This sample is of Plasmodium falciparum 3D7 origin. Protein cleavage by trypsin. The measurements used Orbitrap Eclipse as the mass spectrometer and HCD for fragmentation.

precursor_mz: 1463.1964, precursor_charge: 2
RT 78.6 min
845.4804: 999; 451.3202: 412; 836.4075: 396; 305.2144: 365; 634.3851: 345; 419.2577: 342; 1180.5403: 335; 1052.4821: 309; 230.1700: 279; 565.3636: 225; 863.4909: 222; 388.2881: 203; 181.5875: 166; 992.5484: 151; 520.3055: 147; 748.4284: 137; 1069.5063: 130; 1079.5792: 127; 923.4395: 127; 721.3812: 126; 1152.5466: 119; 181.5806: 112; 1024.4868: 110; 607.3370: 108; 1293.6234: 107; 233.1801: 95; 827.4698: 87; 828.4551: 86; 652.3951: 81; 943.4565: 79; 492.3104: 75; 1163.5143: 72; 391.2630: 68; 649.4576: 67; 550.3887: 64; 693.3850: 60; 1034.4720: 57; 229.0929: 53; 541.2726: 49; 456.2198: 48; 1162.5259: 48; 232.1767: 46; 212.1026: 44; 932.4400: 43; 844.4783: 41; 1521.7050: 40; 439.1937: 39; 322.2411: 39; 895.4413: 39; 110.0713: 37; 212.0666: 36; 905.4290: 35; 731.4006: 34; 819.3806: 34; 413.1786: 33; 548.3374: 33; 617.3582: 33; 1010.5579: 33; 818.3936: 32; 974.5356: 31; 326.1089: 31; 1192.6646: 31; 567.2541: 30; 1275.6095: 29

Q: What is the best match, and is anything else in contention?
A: [TMTpro]-NTSNDSEQINNNLSFPNS[Phospho]NK[TMTpro] - good, 95%

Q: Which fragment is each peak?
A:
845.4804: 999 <y5-H3PO4>; 451.3202: 412 <y1>; 836.4075: 396 <b5>; 305.2144: 365 <whole tag>; 634.3851: 345 <y3-H3PO4>; 419.2577: 342 <b1>; 1180.5403: 335 <b8>; 1052.4821: 309 <b7>; 230.1700: 279 <?>; 565.3636: 225 <y2>; 863.4909: 222 <?>; 388.2881: 203 <?>; 181.5875: 166 <?>; 992.5484: 151 <y6-H3PO4>; 520.3055: 147 <b2>; 748.4284: 137 <y4-H3PO4>; 1069.5063: 130 <?>; 1079.5792: 127 <y7-H3PO4>; 923.4395: 127 <b6>; 721.3812: 126 <b4>; 1152.5466: 119 <a8>; 181.5806: 112 <?>; 1024.4868: 110 <a7>; 607.3370: 108 <b3>; 1293.6234: 107 <b9>; 233.1801: 95 <?>; 827.4698: 87 <?>; 828.4551: 86 <?>; 652.3951: 81 <?>; 943.4565: 79 <y5>; 492.3104: 75 <a2>; 1163.5143: 72 <b8-NH3>; 391.2630: 68 <a1>; 649.4576: 67 <?>; 550.3887: 64 <?>; 693.3850: 60 <a4>; 1034.4720: 57 <b7-H2O>; 229.0929: 53 <NN internal>; 541.2726: 49 <?>; 456.2198: 48 <INNN internal>; 1162.5259: 48 <b8-H2O>; 232.1767: 46 <?>; 212.1026: 44 <PN internal>; 932.4400: 43 <?>; 844.4783: 41 <?>; 1521.7050: 40 <b11>; 439.1937: 39 <?>; 322.2411: 39 <?>; 895.4413: 39 <a6>; 110.0713: 37 <?>; 212.0666: 36 <?>; 905.4290: 35 <b6-H2O>; 731.4006: 34 <?>; 819.3806: 34 <b5-NH3>; 413.1786: 33 <?>; 548.3374: 33 <y2-NH3>; 617.3582: 33 <?>; 1010.5579: 33 <?>; 818.3936: 32 <b5-H2O>; 974.5356: 31 <?>; 326.1089: 31 <?>; 1192.6646: 31 <y8-H3PO4>; 567.2541: 30 <?>; 1275.6095: 29 <b9-H2O>

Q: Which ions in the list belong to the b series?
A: b1, b2, b3, b4, b5, b6, b7, b8, b9 and b11.